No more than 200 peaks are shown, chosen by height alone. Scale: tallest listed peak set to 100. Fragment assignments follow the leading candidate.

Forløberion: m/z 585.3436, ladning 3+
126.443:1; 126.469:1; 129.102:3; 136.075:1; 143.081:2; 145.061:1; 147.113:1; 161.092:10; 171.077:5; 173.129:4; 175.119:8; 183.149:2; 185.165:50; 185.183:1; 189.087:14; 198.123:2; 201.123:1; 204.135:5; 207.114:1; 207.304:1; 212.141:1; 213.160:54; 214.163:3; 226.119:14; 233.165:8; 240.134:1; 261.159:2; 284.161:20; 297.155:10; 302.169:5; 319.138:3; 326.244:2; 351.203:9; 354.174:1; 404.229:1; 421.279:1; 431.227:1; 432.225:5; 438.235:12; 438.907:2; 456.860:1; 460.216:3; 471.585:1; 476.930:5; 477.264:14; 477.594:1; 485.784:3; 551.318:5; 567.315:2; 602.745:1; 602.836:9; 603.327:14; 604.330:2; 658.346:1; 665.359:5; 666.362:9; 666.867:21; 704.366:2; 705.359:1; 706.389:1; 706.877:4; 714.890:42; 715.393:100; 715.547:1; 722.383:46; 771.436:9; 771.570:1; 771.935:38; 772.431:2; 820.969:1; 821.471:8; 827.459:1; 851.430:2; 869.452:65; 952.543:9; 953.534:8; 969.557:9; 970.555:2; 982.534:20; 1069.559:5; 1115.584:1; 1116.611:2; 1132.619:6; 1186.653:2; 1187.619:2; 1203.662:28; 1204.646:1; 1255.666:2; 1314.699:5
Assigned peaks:
y1+ +R	175.119
y5+	603.327
y5++	302.169
y8+ +PLR	969.557
y9+ +Y	1132.619
y10+ +A	1203.662
y11++ +Q	666.362
y12++ +P	714.890
y12+++	476.930
y13++ +L	771.436
y14++ +V	820.969
b2+ +IV	213.160
b3+ +L	326.244
y8-NH3+	952.543
y9-NH3+	1115.584
y10-NH3+	1186.653
y11-NH3+	1314.699
y12-NH3++	706.389
a2+	185.165
int PQA	297.155
int PQAY	460.216
imm Y	136.075
b2+ M+1	214.163
y5+ M+1	604.330
y8+ M+1	970.555
Putative peptide: IVLPQAYPLRPPSFR
How sure: 99%
Modifications: none | Elemental formula: C84H132N22O19 | Monoisotopic mass: 1753.0039 Da | Error: +2.9 ppm | Matched intensity: 36% | Bonds covered: 9 of 14
Further peaks fit a co-eluting peptide: TSLFGNLSFGK [z=2] - y1+ 147.113, b2+ 189.087, y2+ 204.135, y3+ 351.203, y4+ 438.235, y5+ 551.318, y6+ 665.359, y7+ 722.383, y8+ 869.452, y9+ 982.534

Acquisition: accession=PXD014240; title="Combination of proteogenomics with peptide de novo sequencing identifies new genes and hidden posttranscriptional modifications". Organism(s): Sordaria macrospora. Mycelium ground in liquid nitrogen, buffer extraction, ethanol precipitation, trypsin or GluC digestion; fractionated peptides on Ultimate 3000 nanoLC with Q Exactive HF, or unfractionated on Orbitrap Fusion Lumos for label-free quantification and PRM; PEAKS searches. The protease used was trypsin.